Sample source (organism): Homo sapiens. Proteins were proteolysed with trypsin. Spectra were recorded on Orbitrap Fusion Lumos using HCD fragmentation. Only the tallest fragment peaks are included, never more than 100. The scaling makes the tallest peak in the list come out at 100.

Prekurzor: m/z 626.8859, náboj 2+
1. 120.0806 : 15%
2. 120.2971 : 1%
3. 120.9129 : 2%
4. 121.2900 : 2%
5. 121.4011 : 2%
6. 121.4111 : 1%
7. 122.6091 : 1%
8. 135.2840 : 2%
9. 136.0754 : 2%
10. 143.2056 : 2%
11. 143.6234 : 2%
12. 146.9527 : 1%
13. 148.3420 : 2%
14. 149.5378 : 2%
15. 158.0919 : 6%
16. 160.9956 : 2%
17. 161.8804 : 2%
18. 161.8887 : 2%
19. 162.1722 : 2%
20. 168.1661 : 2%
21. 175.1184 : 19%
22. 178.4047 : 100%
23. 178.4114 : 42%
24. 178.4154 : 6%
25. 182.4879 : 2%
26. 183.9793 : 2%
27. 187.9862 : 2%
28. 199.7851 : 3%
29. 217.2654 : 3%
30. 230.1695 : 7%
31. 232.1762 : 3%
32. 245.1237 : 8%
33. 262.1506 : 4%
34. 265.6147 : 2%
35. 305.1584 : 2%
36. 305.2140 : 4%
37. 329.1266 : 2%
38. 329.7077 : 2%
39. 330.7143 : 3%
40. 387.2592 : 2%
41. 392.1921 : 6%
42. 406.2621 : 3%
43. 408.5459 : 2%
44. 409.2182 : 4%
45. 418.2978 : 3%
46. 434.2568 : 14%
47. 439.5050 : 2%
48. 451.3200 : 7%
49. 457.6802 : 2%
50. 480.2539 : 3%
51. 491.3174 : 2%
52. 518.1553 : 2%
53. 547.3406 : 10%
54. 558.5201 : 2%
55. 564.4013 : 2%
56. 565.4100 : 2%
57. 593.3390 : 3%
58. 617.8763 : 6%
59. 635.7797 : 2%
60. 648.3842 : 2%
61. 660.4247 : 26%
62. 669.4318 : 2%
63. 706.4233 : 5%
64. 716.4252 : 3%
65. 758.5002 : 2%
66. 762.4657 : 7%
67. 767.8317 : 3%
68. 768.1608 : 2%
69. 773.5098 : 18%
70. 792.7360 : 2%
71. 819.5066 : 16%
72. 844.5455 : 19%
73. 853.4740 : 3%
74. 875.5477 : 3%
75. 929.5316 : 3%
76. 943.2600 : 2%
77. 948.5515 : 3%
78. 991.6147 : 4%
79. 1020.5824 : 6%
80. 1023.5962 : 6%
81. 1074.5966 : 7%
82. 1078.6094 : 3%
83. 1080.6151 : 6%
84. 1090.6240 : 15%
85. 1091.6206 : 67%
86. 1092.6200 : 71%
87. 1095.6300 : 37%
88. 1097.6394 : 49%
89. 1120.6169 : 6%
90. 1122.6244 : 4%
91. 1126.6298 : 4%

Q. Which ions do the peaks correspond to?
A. y1 = 175.1184, y2 = 262.1506, y3 = 409.2182, y4 = 480.2539, y5 = 593.3390, y6 = 706.4233, y7 = 819.5066, b1 = 434.2568, b2 = 547.3406, b3 = 660.4247, b4 = 773.5098, b5 = 844.5455, b6 = 991.6147, y1-NH3 = 158.0919, y2-NH3 = 245.1237, y3-NH3 = 392.1921, a1 = 406.2621, p-H2O(2+) = 617.8763, immonium F = 120.0806, whole tag = 305.2140

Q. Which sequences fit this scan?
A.
- [TMTpro]-EILLAFSR, 0.99

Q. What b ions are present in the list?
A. b1, b2, b3, b4, b5 and b6.